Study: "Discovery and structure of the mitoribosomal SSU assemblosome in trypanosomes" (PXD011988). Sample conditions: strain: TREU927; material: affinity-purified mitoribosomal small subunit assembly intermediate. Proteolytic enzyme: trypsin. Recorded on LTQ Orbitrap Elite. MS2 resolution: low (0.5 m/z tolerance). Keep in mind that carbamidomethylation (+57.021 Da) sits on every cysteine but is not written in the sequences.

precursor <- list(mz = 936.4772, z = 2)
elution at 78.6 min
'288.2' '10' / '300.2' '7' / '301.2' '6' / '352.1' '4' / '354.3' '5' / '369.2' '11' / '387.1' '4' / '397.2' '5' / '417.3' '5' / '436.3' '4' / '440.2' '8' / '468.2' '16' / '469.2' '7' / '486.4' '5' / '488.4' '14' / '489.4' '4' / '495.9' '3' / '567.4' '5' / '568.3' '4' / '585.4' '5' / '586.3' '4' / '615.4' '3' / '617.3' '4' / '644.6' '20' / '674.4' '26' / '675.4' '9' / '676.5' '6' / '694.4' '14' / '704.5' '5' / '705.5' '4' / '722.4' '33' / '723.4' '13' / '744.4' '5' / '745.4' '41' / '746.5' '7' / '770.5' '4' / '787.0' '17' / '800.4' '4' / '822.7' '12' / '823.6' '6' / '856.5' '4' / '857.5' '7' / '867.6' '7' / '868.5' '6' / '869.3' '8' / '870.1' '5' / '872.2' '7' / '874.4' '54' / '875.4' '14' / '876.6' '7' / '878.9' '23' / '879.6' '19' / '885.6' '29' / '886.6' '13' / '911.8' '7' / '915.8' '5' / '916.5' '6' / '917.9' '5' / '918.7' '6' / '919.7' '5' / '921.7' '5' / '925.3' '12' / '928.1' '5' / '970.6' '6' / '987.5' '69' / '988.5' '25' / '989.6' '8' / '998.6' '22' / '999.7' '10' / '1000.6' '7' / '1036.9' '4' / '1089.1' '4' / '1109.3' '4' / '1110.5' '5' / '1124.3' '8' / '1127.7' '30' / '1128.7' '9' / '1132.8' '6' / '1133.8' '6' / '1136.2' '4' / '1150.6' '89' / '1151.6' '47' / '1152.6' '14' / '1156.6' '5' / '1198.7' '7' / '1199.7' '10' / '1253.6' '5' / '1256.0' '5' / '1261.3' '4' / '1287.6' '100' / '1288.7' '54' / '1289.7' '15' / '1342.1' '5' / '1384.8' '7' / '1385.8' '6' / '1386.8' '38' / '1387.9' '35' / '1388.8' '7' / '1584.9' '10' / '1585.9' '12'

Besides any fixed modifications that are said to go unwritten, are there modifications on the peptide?
None.

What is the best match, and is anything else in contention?
DLASVVHYIEAGEAELR
Confidence: secure, 99%

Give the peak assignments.
1287.6 y_11
1150.6 y_10
987.5 y_9
1288.7 y_11 iso1
874.4 y_8
1151.6 y_10 iso1
745.4 y_7
1386.8 y_12
1387.9 y_12 iso1
722.4 b_7
1127.7 b_10
885.6 b_8
674.4 y_6
988.5 y_9 iso1
878.9 y_16^2
998.6 b_9
644.6 y_11^2
787.0 y_14^2
468.2 b_5-H2O
488.4 y_4
875.4 y_8 iso1
886.6 b_8 iso1
723.4 b_7 iso1
822.7 y_15^2
1585.9 b_15 iso1
369.2 b_4-H2O
1584.9 b_15
999.7 b_9 iso1
288.2 y_2
1128.7 b_10 iso1
675.4 y_6 iso1
1384.8 b_13
1198.7 b_11
300.2 b_3
746.5 y_7 iso1
1385.8 b_13 iso1
567.4 b_6-H2O
585.4 b_6
704.5 b_7-H2O
417.3 y_3
486.4 b_5
617.3 y_5
856.5 y_8-H2O
489.4 y_4 iso1